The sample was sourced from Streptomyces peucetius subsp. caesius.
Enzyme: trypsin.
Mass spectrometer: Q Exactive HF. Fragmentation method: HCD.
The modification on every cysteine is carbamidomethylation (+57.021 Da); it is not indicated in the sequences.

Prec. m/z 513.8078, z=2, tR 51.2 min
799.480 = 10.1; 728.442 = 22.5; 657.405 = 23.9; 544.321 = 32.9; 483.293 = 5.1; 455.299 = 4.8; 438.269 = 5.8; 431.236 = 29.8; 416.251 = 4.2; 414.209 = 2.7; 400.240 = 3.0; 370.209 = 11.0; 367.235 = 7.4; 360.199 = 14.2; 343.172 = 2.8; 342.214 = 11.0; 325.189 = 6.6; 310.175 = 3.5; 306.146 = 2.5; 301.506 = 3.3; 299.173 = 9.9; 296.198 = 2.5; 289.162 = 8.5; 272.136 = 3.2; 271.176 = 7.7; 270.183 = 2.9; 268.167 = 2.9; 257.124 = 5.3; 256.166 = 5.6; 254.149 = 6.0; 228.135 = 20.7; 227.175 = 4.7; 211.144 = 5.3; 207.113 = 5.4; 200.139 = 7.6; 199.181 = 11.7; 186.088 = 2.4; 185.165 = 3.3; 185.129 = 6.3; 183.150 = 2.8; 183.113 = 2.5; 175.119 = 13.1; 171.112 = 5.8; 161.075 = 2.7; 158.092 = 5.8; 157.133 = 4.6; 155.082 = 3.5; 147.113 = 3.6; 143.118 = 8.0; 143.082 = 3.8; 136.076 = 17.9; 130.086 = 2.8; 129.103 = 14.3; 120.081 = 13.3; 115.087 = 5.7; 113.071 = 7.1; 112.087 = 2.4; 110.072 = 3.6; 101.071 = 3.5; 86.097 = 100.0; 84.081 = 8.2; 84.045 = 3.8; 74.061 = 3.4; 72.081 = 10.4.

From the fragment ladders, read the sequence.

The precursor, m/z 513.8078 with charge state 2+, has neutral mass 1025.601 Da.

y fragments, read from the C-terminus, starting with one water and one proton (19.018):
y1 175.119: +156.101 = R
y ion 289.162: +114.043 = tentatively N, or G + G
y ion 360.199: +71.037 = A
y ion 431.236: +71.037 = A
y ion 544.321: +113.085 = L/I
y ion 657.405: +113.084 = L/I
y ion 728.442: +71.037 = A
y ion 799.480: +71.038 = A
MH+ exceeds the last y ion by 227.13, corresponding to possibly A + R, or L/I + N, or Q + V

Reading the b ions from the N-terminus, with a proton (1.007) as the start:
b ion 228.135: +227.128 = possibly A + R, or L/I + N, or Q + V
b ion 299.173: +71.038 = A
b ion 370.209: +71.036 = A
b ion 483.293: +113.084 = L/I

These singly charged ions give only part of the sequence: [227.128]AALLAA[114.043]R. Leu and Ile weigh the same, so both are written L.

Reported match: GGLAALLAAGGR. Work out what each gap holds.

Gap 227.128 -> GGL (227.127)
Gap 114.043 -> GG (114.043)
Whole peptide: calculated 1025.598 Da, measured 1025.601.

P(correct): 99%
Interpreted peaks: {"immonium L/I": 86.10, "immonium R-NH3": 112.09, "internal AA-CO": 115.09, "internal AA": 143.08, "internal GL-CO": 143.12, "internal LA-CO": 157.13, "y1-NH3": 158.09, "internal GL": 171.11, "y1": 175.12, "internal LA": 185.13, "internal AGG": 186.09, "internal LL-CO": 199.18, "a3": 200.14, "internal LL": 227.18, "b3": 228.14, "internal LAA": 256.17, "internal AAGG": 257.12, "a4": 271.18, "y3-NH3": 272.14, "y3": 289.16, "b4": 299.17, "a5": 342.21, "y4-NH3": 343.17, "y4": 360.20, "b5": 370.21, "y9++": 400.24, "y5-NH3": 414.21, "y5": 431.24, "a6": 455.30, "b6": 483.29, "y6": 544.32, "y7": 657.41, "y8": 728.44, "y9": 799.48}